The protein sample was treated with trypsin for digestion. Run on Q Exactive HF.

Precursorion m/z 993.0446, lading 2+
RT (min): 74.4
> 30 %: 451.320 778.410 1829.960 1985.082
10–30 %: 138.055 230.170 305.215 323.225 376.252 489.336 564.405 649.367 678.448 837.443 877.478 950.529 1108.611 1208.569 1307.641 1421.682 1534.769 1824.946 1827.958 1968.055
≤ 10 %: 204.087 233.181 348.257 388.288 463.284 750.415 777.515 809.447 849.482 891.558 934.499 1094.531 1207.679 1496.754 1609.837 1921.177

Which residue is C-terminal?
The residue is lysine (K).

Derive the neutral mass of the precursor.
M = (m/z − 1.00728) × 2 = 1984.075 Da.

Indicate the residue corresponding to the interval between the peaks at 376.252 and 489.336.
The gap is 113.084, which matches leucine or isoleucine (L/I), residue mass 113.084.

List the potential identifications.
1. (+304.21)-ALC(+57.02)EVGC(+57.02)NVNIK(+304.21) (99%)

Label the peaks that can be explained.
[(305.215, "tag ion"), (348.257, "a1"), (376.252, "b1"), (451.320, "y1"), (489.336, "b2"), (564.405, "y2"), (649.367, "b3"), (678.448, "y3"), (750.415, "a4"), (777.515, "y4"), (778.410, "b4"), (849.482, "a5"), (877.478, "b5"), (891.558, "y5"), (934.499, "b6"), (1094.531, "b7"), (1108.611, "y7"), (1207.679, "y8"), (1208.569, "b8"), (1307.641, "b9"), (1421.682, "b10"), (1496.754, "y10"), (1534.769, "b11"), (1609.837, "y11"), (1985.082, "prec")]